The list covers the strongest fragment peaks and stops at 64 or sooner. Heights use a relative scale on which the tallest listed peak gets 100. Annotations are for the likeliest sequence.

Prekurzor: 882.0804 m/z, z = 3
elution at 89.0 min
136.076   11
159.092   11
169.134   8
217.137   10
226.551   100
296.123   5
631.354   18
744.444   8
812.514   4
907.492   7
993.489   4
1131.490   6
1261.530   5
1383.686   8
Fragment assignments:
  631.354 y6
  744.444 y7
  907.492 y8
  1383.686 y12
  1261.530 b10
  217.137 a2
  136.076 immonium Y
  159.092 immonium W
Top hit: IMWSTDGHFWPESYYLGTVQAR
Probability correct: 0.60

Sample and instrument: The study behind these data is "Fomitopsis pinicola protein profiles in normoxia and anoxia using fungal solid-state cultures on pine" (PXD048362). The analysed material came from Fomitopsis pinicola. Digested with trypsin. The instrument in this experiment was Orbitrap Exploris 480.